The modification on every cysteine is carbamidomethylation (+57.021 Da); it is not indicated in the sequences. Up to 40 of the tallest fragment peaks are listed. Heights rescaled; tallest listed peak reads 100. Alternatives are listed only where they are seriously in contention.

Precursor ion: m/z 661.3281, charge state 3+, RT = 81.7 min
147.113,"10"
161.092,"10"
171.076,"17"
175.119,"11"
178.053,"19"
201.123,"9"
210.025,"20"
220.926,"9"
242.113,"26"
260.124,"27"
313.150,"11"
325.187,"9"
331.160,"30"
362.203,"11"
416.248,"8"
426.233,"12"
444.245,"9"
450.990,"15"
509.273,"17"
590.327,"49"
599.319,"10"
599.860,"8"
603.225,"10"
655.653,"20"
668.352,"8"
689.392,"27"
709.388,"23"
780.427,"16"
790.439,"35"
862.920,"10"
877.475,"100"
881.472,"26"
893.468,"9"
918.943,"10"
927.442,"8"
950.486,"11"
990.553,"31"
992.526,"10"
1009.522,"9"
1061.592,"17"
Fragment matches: 147.113 y1 | 201.123 y2-NH3 | 362.203 y4 | 509.273 y5 | 603.225 b5 | 655.653 precursor-NH3^3 | 709.388 y7 | 780.427 y8 | 862.920 y16^2 | 881.472 y9 | 927.442 y17^2 | 1009.522 y10
Top hit: KEDDDKELQTASIFGSAK
P(correct): 0.99
Modified residues: none
Elemental formula: C84H136N22O33
Precursor mass error: -0.8 ppm
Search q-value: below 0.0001
Precursor neutral mass: 1980.962 Da
Another precursor seems to contribute: TSAALSTVGSAISR, 2+, precursor 660.86. Ions: 175.119 y1 | 260.124 b3 | 331.160 b4 | 444.245 b5 | 590.327 y6 | 689.392 y7 | 790.439 y8 | 877.475 y9 | 990.553 y10 | 1061.592 y11

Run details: Species listed for the study: Homo sapiens and Mus musculus. Cleavage enzyme: trypsin. Mass spectrometer used: Q Exactive.